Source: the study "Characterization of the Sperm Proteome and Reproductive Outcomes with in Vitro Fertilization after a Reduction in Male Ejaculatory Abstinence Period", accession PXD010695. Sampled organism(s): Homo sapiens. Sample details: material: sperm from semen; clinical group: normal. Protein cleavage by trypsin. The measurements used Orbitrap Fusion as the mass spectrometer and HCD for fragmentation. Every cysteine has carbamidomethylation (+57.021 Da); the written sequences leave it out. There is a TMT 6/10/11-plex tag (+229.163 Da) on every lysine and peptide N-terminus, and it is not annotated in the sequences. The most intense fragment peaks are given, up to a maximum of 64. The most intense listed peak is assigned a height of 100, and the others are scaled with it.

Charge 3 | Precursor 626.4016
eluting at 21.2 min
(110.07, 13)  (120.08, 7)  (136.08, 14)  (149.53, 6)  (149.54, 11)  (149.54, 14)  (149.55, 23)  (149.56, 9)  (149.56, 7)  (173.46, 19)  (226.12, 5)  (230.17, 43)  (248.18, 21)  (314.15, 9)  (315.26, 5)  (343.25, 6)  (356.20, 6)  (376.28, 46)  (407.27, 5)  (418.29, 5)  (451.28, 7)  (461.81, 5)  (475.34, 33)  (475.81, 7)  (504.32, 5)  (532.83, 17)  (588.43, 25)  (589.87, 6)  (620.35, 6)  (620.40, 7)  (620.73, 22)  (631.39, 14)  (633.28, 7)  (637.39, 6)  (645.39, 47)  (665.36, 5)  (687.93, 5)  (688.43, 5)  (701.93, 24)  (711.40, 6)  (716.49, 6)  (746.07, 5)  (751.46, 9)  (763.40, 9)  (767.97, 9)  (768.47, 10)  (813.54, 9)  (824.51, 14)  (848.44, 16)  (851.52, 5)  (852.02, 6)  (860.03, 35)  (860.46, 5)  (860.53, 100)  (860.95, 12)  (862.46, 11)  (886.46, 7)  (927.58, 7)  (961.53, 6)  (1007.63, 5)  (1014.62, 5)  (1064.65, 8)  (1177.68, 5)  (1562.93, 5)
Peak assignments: 136.08 -> immonium Y | 230.17 -> tag ion | 315.26 -> a1 | 343.25 -> b1 | 376.28 -> y1 | 407.27 -> y5++ | 475.34 -> y2 | 475.81 -> b4++ | 504.32 -> b5++ | 532.83 -> b6++ | 588.43 -> y3 | 620.40 -> parent-H2O+++ | 620.73 -> parent-NH3+++ | 645.39 -> b8++ | 701.93 -> b9++ | 716.49 -> y4 | 751.46 -> b10++ | 767.97 -> y10++ | 768.47 -> y10++ isotope | 813.54 -> y5 | 927.58 -> y7 | 1007.63 -> b5 | 1014.62 -> y8 | 1064.65 -> b6 | 1177.68 -> y9
Assignment: IKYSGGPQIVK - 99%
Monoisotopic mass: 1876.1755 Da; Bond coverage: 10 of 10; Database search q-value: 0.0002; Protein match: Serine/threonine-protein phosphatase 2A 56 kDa regulatory subunit delta isoform (PPP2R5D, Q14738); Residues: 72-82; Order taken from the database: none